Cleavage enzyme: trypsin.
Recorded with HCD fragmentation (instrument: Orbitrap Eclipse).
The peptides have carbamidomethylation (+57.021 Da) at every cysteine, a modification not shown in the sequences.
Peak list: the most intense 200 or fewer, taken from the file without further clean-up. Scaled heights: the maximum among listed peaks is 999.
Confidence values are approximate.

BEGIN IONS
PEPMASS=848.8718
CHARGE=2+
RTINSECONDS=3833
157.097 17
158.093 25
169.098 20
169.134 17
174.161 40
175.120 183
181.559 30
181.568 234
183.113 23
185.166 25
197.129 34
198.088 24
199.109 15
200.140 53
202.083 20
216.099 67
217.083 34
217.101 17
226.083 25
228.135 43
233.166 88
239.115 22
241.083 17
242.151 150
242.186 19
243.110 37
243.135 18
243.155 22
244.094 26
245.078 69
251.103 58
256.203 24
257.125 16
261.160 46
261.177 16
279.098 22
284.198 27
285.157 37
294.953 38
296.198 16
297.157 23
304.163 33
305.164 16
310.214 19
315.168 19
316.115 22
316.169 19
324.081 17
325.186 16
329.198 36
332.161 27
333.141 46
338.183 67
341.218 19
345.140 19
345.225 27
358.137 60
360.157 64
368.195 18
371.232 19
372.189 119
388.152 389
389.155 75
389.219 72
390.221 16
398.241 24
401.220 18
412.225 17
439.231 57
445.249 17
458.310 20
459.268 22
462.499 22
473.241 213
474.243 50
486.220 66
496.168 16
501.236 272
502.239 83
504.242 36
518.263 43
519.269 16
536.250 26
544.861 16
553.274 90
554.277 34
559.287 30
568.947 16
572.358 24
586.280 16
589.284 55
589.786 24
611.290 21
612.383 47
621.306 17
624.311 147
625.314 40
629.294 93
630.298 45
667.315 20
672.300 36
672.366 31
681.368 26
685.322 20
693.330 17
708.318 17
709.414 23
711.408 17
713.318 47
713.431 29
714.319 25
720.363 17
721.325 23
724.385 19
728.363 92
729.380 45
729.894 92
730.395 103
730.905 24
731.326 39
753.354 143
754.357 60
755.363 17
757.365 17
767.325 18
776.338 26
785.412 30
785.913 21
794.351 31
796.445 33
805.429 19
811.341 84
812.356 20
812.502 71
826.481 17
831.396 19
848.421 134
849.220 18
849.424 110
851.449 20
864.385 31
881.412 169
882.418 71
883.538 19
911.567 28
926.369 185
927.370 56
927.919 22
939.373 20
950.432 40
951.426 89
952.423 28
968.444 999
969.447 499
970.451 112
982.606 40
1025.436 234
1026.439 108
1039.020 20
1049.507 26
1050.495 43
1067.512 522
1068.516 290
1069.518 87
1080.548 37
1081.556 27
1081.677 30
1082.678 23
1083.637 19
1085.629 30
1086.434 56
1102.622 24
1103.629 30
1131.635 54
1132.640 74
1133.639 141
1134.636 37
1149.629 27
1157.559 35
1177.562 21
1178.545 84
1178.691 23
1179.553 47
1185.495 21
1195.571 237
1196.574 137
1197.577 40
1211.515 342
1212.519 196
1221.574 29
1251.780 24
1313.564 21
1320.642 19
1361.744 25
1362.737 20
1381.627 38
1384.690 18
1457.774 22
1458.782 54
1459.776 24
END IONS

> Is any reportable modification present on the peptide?
Reportable modification: yes; acetylation on K4.

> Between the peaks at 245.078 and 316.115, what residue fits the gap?
The observed gap, 71.037, agrees with the residue mass of alanine (A), 71.037.

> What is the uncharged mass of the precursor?
1695.729 Da, which is the difference m/z − 1.00728 multiplied by 2.

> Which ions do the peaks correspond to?
y9 at 1211.515, y8 at 1025.436, y9 isotope at 1212.519, y7 at 926.369, y1 at 175.120, b6-H2O at 753.354, y8 isotope at 1026.439, y6 at 811.341, b2 at 245.078, b4 at 486.220, b6-H2O isotope at 754.357, y7 isotope at 927.370, y10 at 1381.627, y4 at 504.242, b5 at 672.300, a2 at 217.083, y2 at 304.163, y1-NH3 at 158.093, b3 at 316.115, b6-H2O 2nd isotope at 755.363, y2 isotope at 305.164

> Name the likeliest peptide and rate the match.
DEAK(ac)WVDCFAEER (confidence 99%)